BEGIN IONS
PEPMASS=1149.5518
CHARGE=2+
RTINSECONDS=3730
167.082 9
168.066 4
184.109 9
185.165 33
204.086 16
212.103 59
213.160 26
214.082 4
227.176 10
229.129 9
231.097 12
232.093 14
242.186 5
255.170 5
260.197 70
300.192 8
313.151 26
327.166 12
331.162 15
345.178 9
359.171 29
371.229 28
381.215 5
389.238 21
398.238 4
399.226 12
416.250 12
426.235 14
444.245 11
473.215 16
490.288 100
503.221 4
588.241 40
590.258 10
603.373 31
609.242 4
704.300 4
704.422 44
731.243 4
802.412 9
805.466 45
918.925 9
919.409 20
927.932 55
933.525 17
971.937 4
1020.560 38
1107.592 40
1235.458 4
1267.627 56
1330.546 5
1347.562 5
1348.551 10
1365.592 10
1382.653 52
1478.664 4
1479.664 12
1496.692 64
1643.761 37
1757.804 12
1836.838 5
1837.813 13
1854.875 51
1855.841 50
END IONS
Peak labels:
y2	260.197
y3	389.238
y4	490.288
y5	603.373
y6	704.422
y7	805.466
y8	933.525
y9	1020.560
y10	1107.592
y11	1267.627
y12	1382.653
y13	1496.692
y14	1643.761
y15	1757.804
y16++	927.932
b2	213.160
b3	300.192
b5	444.245
b8	802.412
y2-H2O	242.186
y3-H2O	371.229
y13-NH3	1479.664
y16-H2O	1836.838
y16-H2O++	918.925
b5-H2O	426.235
b13-H2O	1347.562
b13-NH3	1348.551
a2	185.165
a5	416.250
int PN-CO	184.109
int PN	212.103
int SGS-H2O	214.082
int TE	231.097
int SGS	232.093
int QTT-H2O	313.151
int QTT	331.162
int LSGS	345.178
int PNF	359.171
int PNFN	473.215
int PNFND	588.241
Likeliest peptide: VLSGSPNFNDC[+57.0215]SSQTTITELK [confident, 99%]
Modifications: carbamidomethylation on C11 | Molecular formula: C96H156N26O37S | Cleavages seen: 17 of 20 | Observed mass: 2297.089 Da | Order not shown by the fragments: V1-L2, G4-S5, L20-K21

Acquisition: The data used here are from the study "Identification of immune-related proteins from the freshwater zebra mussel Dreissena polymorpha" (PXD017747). Species sampled: Dreissena polymorpha. The protein sample was treated with trypsin for digestion. The measurements were made on Q Exactive HF.